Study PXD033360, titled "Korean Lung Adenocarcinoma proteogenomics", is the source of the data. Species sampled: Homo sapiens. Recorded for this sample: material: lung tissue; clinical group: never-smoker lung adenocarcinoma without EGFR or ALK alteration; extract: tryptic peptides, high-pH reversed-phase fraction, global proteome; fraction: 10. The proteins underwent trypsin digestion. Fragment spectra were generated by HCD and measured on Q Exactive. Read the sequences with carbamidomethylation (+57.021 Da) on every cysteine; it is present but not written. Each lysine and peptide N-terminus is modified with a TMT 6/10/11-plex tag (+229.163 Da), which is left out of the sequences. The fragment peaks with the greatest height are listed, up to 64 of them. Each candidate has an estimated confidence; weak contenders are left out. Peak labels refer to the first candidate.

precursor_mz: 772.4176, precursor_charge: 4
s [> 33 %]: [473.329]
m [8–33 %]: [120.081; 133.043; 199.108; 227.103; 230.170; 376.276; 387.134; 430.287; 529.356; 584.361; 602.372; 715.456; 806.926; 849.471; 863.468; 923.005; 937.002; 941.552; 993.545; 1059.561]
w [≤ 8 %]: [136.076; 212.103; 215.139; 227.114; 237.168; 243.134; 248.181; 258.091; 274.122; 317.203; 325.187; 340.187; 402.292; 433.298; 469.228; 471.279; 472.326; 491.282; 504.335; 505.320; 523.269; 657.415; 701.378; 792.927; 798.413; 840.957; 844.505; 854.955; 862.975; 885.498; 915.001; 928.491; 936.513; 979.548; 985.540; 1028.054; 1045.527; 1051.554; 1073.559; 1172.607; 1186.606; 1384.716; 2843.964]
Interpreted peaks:
| m/z | ion |
|---|---|
| 473.329 | y2 |
| 937.002 | b14^2 |
| 376.276 | y1 |
| 227.103 | internal PE |
| 806.926 | b12^2 |
| 863.468 | b13^2 |
| 230.170 | tag ion |
| 602.372 | y3 |
| 993.545 | b15^2 |
| 941.552 | y6 |
| 120.081 | imm F |
| 529.356 | b3 |
| 430.287 | b2 |
| 584.361 | y3-H2O |
| 715.456 | y4 |
| 199.108 | internal PE-CO |
| 133.043 | imm C(cam) |
| 387.134 | internal CPE |
| 1073.559 | b16^2 |
| 701.378 | b10^2 |
| 237.168 | y2^2 |
| 657.415 | b4 |
| 317.203 | b1 |
| 340.187 | internal PEI |
| 1186.606 | b18^2 |
| 928.491 | b14-NH3^2 |
| 215.139 | internal EI-CO |
| 471.279 | y6^2 |
| 469.228 | internal PEIE |
| 212.103 | internal PN |
| 844.505 | y5 |
| 798.413 | b12-NH3^2 |
| 325.187 | internal PNI |
| 854.955 | b13-NH3^2 |
| 1384.716 | b10-NH3 |
| 402.292 | a2 |
| 885.498 | b6 |
| 243.134 | internal EI |
| 258.091 | internal CP |
| 274.122 | internal CL |
| 1045.527 | b7 |
Best candidate: SLVQNNCLSRPNIFLCPEIEPK
Conf.: 0.99
Other contenders: none in contention
Elemental formula: C130[13C]8H226N34[15N]2O39S2
Share of listed intensity explained: 81%
Bonds covered: 17 of 21
Observed mass: 3085.641 Da